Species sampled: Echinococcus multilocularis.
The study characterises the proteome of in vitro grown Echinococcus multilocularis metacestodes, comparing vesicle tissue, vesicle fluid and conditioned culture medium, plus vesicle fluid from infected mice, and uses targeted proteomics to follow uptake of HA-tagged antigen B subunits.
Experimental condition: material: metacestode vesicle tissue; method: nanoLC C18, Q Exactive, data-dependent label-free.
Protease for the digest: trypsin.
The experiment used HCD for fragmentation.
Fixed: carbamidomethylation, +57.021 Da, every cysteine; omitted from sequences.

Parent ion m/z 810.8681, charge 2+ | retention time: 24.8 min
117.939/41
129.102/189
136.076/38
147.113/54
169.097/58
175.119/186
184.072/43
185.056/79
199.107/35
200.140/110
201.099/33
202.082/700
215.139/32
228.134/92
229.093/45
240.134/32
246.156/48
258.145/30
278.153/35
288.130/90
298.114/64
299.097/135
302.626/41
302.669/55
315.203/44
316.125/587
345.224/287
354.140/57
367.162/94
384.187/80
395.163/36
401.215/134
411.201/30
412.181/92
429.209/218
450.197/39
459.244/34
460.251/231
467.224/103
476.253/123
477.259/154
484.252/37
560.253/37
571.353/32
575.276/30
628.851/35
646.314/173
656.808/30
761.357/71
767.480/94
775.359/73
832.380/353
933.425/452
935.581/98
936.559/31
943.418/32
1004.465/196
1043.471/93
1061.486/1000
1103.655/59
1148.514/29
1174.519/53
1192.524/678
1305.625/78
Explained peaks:
y1	175.119
y2	246.156
y3	345.224
y4	460.251
y5	575.276
y6	646.314
y7	775.359
y8	832.380
y9	933.425
y10	1004.465
y11	1061.486
y12	1192.524
b2	202.082
b3	316.125
b4	429.209
b5	560.253
y11-18	1043.471
y12-18	1174.519
b2-18	184.072
b2-17	185.056
b3-18	298.114
b3-17	299.097
b4-18	411.201
b4-17	412.181
a3	288.130
a4	401.215
internal NL-28	200.140
internal NN-28	201.099
internal NL	228.134
internal NN	229.093
Proposed sequence: SNNLMGATGEADDVAR (confident, 99%)
Calculated mass: 1619.7209 Da | Error: +0.4 ppm | Bond coverage: 14 of 15 | Precursor neutral mass: 1619.722 Da